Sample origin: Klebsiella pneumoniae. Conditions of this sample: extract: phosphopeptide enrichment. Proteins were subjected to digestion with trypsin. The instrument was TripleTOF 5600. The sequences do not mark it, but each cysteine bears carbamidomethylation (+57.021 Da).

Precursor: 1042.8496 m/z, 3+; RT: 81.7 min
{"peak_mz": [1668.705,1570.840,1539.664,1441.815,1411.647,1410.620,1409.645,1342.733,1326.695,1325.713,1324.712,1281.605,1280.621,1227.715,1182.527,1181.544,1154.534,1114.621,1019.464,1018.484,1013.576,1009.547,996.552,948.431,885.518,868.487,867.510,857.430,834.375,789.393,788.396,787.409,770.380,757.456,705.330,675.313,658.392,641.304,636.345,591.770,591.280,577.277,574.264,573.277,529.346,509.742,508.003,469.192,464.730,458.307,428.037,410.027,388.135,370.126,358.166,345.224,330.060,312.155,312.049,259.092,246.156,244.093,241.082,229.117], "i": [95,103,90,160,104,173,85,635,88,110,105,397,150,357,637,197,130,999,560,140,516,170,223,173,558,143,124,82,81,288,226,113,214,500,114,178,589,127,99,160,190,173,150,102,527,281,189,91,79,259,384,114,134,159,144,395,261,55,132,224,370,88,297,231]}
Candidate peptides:
* QPDIHTLCAYVEEEVDLTQQVEALVAR [secure, 99%]
Mods: only the fixed ones | Formula: C135H216N36O47S | Calculated monoisotopic mass: 3125.5339 Da | Intensity explained: 81% | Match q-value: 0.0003 | Source protein: PTS permease (KPN_04802, A6THW4) | Location: 28-54 | Organism: Klebsiella pneumoniae
Interpreted peaks: 246.156: y2; 345.224: y3; 458.307: y4; 529.346: y5; 658.392: y6; 757.456: y7; 885.518: y8; 1013.576: y9; 1114.621: y10; 1227.715: y11; 1342.733: y12; 1441.815: y13; 1570.840: y14; 591.280: b5; 867.510: y8-H2O; 868.487: y8-NH3; 996.552: y9-NH3; 1324.712: y12-H2O; 1325.713: y12-NH3; 573.277: b5-H2O; 574.264: b5-NH3; 675.313: b6-NH3; 787.409: b7-H2O; 788.396: b7-NH3; 948.431: b8-NH3; 1018.484: b9-H2O; 1019.464: b9-NH3; 509.742: b9-H2O++; 1181.544: b10-H2O; 1182.527: b10-NH3; 591.770: b10-NH3++; 1280.621: b11-H2O; 1281.605: b11-NH3; 641.304: b11-NH3++; 1409.645: b12-H2O; 1410.620: b12-NH3; 705.330: b12-H2O++; 1539.664: b13-NH3; 1668.705: b14-NH3; 834.375: b14-H2O++; 229.117: DI internal; 241.082: EE-H2O internal; 259.092: EE internal; 370.126: EEE-H2O internal; 388.135: EEE internal